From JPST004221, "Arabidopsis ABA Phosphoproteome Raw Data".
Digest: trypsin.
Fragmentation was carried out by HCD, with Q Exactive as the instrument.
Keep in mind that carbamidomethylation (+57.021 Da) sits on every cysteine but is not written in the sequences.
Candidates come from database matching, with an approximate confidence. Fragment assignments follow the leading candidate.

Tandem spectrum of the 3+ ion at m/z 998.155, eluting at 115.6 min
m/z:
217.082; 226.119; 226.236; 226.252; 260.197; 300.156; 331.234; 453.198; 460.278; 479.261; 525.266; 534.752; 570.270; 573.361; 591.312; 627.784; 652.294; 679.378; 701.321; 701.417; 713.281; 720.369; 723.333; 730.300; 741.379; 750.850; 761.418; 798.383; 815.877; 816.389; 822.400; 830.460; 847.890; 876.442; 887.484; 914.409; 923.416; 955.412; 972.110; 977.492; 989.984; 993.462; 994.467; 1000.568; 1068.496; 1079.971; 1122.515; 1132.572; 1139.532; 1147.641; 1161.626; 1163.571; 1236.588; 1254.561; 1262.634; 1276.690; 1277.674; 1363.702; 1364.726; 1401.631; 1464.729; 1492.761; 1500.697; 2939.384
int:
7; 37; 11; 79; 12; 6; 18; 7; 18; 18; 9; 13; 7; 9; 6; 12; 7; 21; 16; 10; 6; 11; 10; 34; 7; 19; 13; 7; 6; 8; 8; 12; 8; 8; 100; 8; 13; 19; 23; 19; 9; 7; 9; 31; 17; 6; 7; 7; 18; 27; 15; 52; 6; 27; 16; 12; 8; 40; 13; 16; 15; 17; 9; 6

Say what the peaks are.
887.484 is y8 | 1363.702 is y12 | 226.119 is int(PQ) | 730.300 is b7 | 1000.568 is y9 | 1147.641 is y10 | 1254.561 is b12 | 955.412 is b9 | 331.234 is y3 | 460.278 is y4 | 1139.532 is b11 | 1068.496 is b10 | 1492.761 is y13 | 1401.631 is b13 | 1276.690 is y11 | 260.197 is y2 | 830.460 is y7 | 701.417 is y6 | 525.266 is int(PQLAD) | 573.361 is y5 | 1500.697 is b14 | 217.082 is int(SE) | 1122.515 is b11-NH3 | 300.156 is int(LAD)

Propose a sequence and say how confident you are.
VASENNDPQLADFVESEFLGEQIEAIK
Confidence: 99%

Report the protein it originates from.
Ferritin-1, chloroplastic (FER1, Q39101), residues 202 to 228; the same sequence is also encoded elsewhere (other genes: 2).

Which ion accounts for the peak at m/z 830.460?
At m/z 830.460 the ion is y7, which denotes the last 7 residues (EQIEAIK), charge 1+.

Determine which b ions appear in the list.
b7, b9, b10, b11, b12, b13 and b14.

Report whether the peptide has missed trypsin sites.
No, none.